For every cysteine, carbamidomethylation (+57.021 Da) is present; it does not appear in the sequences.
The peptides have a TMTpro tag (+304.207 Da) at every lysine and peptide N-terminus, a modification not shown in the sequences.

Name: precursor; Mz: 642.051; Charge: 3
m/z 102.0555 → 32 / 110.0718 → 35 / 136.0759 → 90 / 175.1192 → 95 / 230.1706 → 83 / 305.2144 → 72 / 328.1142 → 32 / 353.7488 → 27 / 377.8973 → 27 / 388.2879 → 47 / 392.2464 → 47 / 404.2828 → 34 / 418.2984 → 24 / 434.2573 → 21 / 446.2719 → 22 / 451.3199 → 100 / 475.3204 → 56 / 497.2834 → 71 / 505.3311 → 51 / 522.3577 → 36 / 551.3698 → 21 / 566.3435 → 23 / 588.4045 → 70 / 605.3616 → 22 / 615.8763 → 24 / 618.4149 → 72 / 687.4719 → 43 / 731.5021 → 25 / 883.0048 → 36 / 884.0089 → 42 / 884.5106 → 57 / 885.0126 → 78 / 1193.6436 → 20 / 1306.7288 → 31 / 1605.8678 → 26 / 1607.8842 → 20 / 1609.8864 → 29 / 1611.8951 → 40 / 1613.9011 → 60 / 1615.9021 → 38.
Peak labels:
175.1192: y1
618.4149: b3
305.2144: cleaved tag
505.3311: b2
392.2464: b1
102.0555: imm E
1306.7288: y8
353.7488: y3^2
731.5021: b4
1193.6436: y7
Assignment: SLLLENEDKVR (confident)
Explained intensity: 27% | Bond coverage: 6 of 10 | Precursor neutral mass: 1923.131 Da | Order taken from the database: E5-D8, K9-V10

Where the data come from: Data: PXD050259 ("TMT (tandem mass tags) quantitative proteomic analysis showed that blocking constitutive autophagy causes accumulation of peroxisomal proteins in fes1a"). The sample was prepared from Arabidopsis thaliana. Conditions of this sample: material: seedlings; medium: MS solid medium. The protein sample was treated with trypsin for digestion. Note that the data were acquired on Q Exactive HF with HCD fragmentation.